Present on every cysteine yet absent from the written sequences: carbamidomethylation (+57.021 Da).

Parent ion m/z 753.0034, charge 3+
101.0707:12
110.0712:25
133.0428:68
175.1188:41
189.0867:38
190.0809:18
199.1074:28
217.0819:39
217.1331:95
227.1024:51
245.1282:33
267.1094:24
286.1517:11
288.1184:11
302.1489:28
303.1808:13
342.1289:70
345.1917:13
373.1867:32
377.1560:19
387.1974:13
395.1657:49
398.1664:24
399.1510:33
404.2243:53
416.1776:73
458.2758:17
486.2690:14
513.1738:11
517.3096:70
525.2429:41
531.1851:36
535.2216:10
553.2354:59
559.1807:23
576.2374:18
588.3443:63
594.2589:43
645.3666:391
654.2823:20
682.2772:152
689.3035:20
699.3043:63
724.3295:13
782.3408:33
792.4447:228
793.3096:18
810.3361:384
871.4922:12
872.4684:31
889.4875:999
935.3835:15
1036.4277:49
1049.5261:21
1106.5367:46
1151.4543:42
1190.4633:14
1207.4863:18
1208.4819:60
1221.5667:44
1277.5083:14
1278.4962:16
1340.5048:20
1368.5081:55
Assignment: SEAQHEQPEDGCPFGALTQR, secure
Precursor mass error: +0.8 ppm; Cleavages seen: 17 of 19; Precursor neutral mass: 2255.988 Da
Ions assigned: 101.0707 Q immonium; 110.0712 H immonium; 133.0428 C(cam) immonium; 175.1188 y1; 189.0867 a2; 199.1074 int PE-CO; 217.0819 b2; 217.1331 int PF-CO; 227.1024 int PE; 245.1282 int PF; 267.1094 int HE; 286.1517 y2-NH3; 288.1184 b3; 302.1489 int PFG; 303.1808 y2; 342.1289 int PED; 373.1867 int PFGA; 377.1560 int QHE-H2O; 387.1974 y3-NH3; 395.1657 int QHE; 398.1664 b4-H2O; 399.1510 b4-NH3; 404.2243 y3; 416.1776 b4; 486.2690 int PFGAL; 517.3096 y4; 525.2429 a5; 535.2216 b5-H2O; 553.2354 b5; 559.1807 int PEDGC; 576.2374 b10 2+; 588.3443 y5; 645.3666 y6; 654.2823 a6; 682.2772 b6; 724.3295 y13 2+; 782.3408 a7; 792.4447 y7; 793.3096 b7-NH3; 810.3361 b7; 872.4684 y8-NH3; 889.4875 y8; 1036.4277 b9; 1049.5261 y9; 1106.5367 y10; 1151.4543 b10; 1190.4633 b11-H2O; 1208.4819 b11; 1221.5667 y11; 1368.5081 b12

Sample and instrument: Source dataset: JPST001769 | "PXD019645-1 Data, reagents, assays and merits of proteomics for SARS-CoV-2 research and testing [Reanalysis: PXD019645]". The peptides come from proteins digested with trypsin. Instrument used: Orbitrap Fusion Lumos.